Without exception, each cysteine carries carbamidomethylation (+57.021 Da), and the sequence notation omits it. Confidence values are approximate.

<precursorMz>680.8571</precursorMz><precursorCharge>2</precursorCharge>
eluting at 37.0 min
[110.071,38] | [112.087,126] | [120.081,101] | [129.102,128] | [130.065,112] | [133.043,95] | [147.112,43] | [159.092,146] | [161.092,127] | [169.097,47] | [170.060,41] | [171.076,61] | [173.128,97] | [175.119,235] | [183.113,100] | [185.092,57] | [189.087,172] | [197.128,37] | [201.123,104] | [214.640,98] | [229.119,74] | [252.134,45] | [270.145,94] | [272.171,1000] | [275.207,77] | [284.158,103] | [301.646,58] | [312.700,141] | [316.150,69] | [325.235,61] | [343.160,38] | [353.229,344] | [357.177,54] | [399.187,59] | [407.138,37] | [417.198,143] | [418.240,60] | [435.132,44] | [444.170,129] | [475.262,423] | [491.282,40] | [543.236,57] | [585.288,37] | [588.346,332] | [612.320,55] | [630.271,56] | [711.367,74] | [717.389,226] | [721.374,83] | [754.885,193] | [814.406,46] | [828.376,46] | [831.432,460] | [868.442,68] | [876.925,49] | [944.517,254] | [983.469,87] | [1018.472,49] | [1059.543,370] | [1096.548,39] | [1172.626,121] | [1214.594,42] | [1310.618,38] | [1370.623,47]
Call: TSLDLNEIGGSVR
Certainty: confident, 99%
Not ruled out: n/a
PTMs: none
Elemental formula: C56H97N17O22
Calculated monoisotopic mass: 1359.6994 Da
Error: +0.2 ppm
Bonds covered: 9 of 12
Protein: Coagulation factor VII-like (LOC121393819, A0A1L8GAX6)
Position in protein: 364-376
Organism: Xenopus laevis
Ion assignments: imm. R-17 112.09, a2 161.09, b2-18 171.08, internal-SL-28 173.13, y1 175.12, internal-SL-18 183.11, b2 189.09, internal-SL 201.12, internal-LD 229.12, b3-18 284.16, internal-SLD 316.15, internal-DLN 343.16, internal-LNE 357.18, b4-18 399.19, b4 417.20, y4 418.24, y5 475.26, y6 588.35, y7 717.39, y8-17 814.41, y8 831.43, b8-18 868.44, y9 944.52, b10-17 983.47, y10 1059.54, y11 1172.63

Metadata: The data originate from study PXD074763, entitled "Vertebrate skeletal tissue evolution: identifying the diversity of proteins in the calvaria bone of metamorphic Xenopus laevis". Organism of origin: Xenopus laevis. Sample conditions: material: calvaria bone (frontoparietal); time: stage NF60 (metamorphic tadpole). Protease for the digest: trypsin. Instrument: Q Exactive HF-X; fragmentation: HCD.